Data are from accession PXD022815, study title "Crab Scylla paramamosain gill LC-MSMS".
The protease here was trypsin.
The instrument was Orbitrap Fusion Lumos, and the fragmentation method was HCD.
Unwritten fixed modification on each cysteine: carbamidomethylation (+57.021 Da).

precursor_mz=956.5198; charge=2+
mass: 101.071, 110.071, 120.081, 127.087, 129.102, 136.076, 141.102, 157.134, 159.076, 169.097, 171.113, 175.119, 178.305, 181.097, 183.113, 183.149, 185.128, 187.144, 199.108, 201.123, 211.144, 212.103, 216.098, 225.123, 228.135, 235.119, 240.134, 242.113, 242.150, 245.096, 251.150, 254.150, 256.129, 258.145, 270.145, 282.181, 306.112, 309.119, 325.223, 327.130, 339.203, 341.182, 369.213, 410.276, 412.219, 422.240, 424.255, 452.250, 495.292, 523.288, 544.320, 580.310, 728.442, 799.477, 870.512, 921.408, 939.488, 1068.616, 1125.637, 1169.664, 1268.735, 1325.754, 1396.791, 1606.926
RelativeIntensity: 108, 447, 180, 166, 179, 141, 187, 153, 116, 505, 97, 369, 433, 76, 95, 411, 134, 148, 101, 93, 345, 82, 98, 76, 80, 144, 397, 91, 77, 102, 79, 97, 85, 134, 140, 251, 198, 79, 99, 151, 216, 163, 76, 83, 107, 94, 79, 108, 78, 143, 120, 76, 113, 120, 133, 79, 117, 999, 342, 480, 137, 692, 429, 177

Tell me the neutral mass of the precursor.
M = (m/z − 1.00728) × 2 = 1911.025 Da.

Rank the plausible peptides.
TGM(ox)PLAGVTPTAAALGAAGIR - secure, 99%

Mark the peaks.
  159.076 b2+
  175.119 y1+
  228.135 int AGV
  240.134 int GVT-H2O
  242.113 b3-CH4SO+
  242.150 int LAG
  258.145 int GVT
  270.145 int PTA
  282.181 int PLA
  306.112 b3+
  339.203 int PLAG
  341.182 int PTAA
  412.219 int PTAAA
  452.250 b5-CH4SO+
  523.288 b6-CH4SO+
  544.320 y6+
  580.310 b7-CH4SO+
  728.442 y8+
  799.477 y9+
  870.512 y10+
  1068.616 y12+
  1169.664 y13+
  1268.735 y14+
  1325.754 y15+
  1396.791 y16+
  1606.926 y18+